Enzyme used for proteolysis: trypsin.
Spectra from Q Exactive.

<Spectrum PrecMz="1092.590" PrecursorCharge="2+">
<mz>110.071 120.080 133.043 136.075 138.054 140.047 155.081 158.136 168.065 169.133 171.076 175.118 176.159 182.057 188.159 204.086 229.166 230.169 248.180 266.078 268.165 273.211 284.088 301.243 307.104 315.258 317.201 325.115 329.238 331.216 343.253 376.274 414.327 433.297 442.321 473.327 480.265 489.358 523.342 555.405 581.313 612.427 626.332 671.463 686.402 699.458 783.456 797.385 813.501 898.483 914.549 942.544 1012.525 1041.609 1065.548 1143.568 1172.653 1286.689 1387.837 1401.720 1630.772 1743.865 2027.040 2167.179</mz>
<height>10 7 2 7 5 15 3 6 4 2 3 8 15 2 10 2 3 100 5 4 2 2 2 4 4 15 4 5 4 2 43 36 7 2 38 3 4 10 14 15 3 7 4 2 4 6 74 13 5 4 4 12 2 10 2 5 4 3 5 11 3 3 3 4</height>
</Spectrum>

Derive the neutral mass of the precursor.
Applying (m/z − 1.00728) × 2 yields 2183.165 Da.

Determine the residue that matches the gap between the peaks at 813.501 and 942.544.
The separation is 129.043, consistent with glutamate (E) at residue mass 129.043.

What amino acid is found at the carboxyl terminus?
Lysine (K).

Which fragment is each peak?
376.274 y1+; 523.342 y2+; 686.402 y3+; 783.456 y4+; 898.483 y5+; 1012.525 y6+; 1143.568 y7+; 343.253 b1+; 442.321 b2+; 555.405 b3+; 612.427 b4+; 699.458 b5+; 813.501 b6+; 942.544 b7+; 1041.609 b8+; 1172.653 b9+; 1286.689 b10+; 1401.720 b11+; 315.258 a1+; 414.327 a2+; 671.463 a5+; 914.549 a7+; 120.080 immonium F; 136.075 immonium Y; 230.169 cleaved tag

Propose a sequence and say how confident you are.
[TMT6plex]-LVLGSNEVMNDPYFK[TMT6plex] [99%]